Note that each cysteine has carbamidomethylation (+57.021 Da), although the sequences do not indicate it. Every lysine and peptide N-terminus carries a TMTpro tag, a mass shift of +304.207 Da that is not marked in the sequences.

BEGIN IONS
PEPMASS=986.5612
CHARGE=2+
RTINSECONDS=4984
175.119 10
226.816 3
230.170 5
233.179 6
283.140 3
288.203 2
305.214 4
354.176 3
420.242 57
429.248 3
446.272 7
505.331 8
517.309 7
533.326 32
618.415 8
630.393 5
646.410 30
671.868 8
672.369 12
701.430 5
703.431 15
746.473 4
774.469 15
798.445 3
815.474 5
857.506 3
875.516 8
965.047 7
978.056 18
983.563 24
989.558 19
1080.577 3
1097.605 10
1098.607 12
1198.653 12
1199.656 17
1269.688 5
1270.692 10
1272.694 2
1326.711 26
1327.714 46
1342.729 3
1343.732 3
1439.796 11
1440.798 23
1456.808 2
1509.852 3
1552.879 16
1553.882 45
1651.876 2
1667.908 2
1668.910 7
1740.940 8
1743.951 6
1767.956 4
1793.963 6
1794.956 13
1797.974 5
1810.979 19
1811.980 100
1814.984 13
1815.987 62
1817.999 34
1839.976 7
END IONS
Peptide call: DLLGATNPANALAGTLR
Reliability: confident
Close rivals: none
Mods: only the fixed ones
Molecular formula: C79[13C]7H147N23[15N]2O27
Error: +0.2 ppm
Intensity explained: 47%
Peak assignments:
175.119 → y1
283.140 → NPA internal
288.203 → y2
305.214 → tag ion
354.176 → PANA internal
420.242 → b1
429.248 → y4-NH3
446.272 → y4
505.331 → a2
517.309 → y5
533.326 → b2
618.415 → a3
630.393 → y6
646.410 → b3
701.430 → y7
703.431 → b4
746.473 → a5
774.469 → b5
798.445 → y8-NH3
815.474 → y8
857.506 → b6-H2O
875.516 → b6
978.056 → precursor-NH3 2+
983.563 → y10
989.558 → b7
1080.577 → y11-NH3
1097.605 → y11
1098.607 → y11 M+1
1198.653 → y12
1199.656 → y12 M+1
1269.688 → y13
1326.711 → y14
1342.729 → b11
1343.732 → b11 M+1
1439.796 → y15
1552.879 → y16

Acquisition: The proteins had been digested by trypsin. The data come from Orbitrap Fusion Lumos.